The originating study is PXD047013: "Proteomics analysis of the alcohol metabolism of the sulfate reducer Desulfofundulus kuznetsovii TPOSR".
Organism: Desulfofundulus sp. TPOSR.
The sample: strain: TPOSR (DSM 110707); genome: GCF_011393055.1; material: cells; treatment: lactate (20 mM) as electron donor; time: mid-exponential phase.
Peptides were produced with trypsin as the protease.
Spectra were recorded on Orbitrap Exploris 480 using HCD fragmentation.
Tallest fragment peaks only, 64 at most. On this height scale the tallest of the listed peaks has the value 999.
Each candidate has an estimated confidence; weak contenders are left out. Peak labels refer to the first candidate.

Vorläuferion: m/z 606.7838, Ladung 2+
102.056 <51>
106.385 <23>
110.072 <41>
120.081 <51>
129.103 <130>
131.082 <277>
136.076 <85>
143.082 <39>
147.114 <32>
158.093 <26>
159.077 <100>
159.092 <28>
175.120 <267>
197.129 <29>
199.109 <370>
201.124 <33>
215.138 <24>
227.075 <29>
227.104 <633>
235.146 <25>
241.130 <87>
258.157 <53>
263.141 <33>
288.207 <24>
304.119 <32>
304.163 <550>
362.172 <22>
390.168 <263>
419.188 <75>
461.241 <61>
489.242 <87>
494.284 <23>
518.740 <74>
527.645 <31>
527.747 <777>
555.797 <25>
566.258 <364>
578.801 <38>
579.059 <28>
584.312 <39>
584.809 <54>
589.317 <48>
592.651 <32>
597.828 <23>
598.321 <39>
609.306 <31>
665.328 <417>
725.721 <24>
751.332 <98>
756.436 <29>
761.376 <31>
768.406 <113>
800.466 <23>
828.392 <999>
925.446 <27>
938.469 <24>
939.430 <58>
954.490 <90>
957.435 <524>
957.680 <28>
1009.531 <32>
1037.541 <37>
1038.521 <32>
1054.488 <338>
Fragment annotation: 175.120: y1 +R; 304.163: y2 +E; 419.188: y3 +D; 566.258: y4 +F; 665.328: y5 +V; 828.392: y6 +Y; 957.435: y7 +E; 1054.488: y8 +P; 527.747: y8++; 159.077: b2 +SA; 158.093: y1-NH3; 939.430: y7-H2O; 518.740: y8-H2O++; 131.082: a2; 199.109: internal-PE-CO; 227.104: internal-PE; 235.146: internal-YV-CO; 263.141: internal-YV; 362.172: internal-VFD; 390.168: internal-PEY; 751.332: internal-PEYVFD; 102.056: imm E; 120.081: imm F; 136.076: imm Y
Leading candidate: SAPEYVFDER - 99%
PTMs: none; Chemical formula: C54H77N13O19; Precursor error: +5.9 ppm; Intensity explained: 80%; Bonds covered: 8 of 9; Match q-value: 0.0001; Protein match: SAM-dependent methyltransferase, MidA family (SAMN02745219_02514, A0A1M6J5F2); Position in protein: 326-335; Neutral mass: 1211.553 Da